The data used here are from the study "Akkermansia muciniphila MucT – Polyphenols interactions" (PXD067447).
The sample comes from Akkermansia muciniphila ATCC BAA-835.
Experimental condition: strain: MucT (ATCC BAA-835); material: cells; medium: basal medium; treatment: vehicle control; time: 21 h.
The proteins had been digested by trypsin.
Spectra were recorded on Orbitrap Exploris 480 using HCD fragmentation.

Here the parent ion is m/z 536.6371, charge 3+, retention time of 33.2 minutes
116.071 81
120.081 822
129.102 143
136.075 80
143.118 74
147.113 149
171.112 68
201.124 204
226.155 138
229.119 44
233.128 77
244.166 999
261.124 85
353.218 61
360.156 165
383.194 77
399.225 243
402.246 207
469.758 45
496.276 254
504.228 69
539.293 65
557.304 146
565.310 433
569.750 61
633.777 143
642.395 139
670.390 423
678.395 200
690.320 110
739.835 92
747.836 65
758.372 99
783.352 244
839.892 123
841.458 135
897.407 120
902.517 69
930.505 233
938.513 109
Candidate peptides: {"RIEASLPYIYGIGR": "90%"}
Mods: none | Calculated mass: 1606.8831 Da | Precursor mass error: +3.9 ppm | Matched intensity: 31% | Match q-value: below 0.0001 | Taxon: Akkermansia muciniphila | Stretches of unproven order: R1-S5, G11-R14
Assignments: 565.310: y5 | 670.390: b6 | 930.505: b8 | 402.246: y4 | 678.395: y6 | 557.304: b5 | 642.395: a6 | 841.458: y7 | 938.513: y8 | 136.075: Imm-Y | 539.293: b5-H2O | 469.758: y8^2